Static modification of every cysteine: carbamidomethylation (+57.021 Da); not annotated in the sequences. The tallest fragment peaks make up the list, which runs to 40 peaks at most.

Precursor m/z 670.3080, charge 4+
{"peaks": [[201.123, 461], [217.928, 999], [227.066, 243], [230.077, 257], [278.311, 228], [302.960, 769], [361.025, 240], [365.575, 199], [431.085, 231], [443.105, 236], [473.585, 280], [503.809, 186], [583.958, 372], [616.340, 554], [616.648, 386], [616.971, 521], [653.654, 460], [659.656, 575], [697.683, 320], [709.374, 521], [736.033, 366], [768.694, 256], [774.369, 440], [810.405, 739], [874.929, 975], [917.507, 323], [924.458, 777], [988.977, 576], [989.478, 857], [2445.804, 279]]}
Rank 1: [Acetyl]-SDNDDIEVESDADKRAHHNALER, highly likely, 90%
Molecular formula: C107H168N36O45
Mass error: +2.4 ppm
Explained intensity: 46%
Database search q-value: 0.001
Species: Homo sapiens
Residues the ladder does not order: S1-I6, S10-D11, A12-D13, K14-R23
What each peak is:
227.066  b2-H2O
616.340  y10++
616.648  y16+++
659.656  y17+++
709.374  y12++
810.405  y14++
874.929  y15++
924.458  y16++
988.977  y17++
989.478  y17++ 13C

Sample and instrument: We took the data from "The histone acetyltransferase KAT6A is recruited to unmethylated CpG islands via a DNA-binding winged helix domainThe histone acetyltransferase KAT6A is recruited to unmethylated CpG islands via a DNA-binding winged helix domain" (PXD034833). Taxonomy: Homo sapiens. Sample conditions: strain: HEK293; material: cells; extract: FLAG immunoprecipitation. Peptides were produced with trypsin as the protease. Run on Q Exactive HF, fragmented with HCD.